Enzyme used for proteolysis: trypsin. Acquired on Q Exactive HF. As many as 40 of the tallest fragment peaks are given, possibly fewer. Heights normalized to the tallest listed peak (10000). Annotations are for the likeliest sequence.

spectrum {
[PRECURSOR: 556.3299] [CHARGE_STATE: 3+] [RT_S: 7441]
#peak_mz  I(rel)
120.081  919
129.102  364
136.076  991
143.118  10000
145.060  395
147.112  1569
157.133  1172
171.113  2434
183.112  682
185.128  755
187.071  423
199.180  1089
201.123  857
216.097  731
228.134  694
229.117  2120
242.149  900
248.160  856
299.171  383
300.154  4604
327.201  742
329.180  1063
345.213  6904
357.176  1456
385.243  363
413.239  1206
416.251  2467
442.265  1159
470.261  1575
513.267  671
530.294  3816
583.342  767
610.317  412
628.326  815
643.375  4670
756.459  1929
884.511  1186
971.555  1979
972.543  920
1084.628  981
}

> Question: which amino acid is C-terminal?
Lysine, i.e. K.

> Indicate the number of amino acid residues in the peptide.
Its length is 17 residues.

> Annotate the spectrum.
ion	m/z
y1	147.112
y2	248.160
y3	345.213
y4	416.251
y5	530.294
y6	643.375
y7	756.459
y9	884.511
y10	971.555
y11	1084.628
b2	171.113
b5	470.261
b6	583.342
y1-18	129.102
y3-18	327.201
y5-17	513.267
a2	143.118
a5	442.265
internal-SG	145.060
internal-AI-28	157.133
internal-LS-18	183.112
internal-AI	185.128
internal-DA	187.071
internal-LS	201.123
internal-SGA	216.097
internal-LN	228.134
internal-ID	229.117
internal-GAI	242.149
internal-LNA	299.171
internal-IDA	300.154
internal-LSGA	329.180
internal-AILS	385.243
internal-IIDA	413.239

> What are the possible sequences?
{"GIIDAILSGAILNAPTK": "99%"}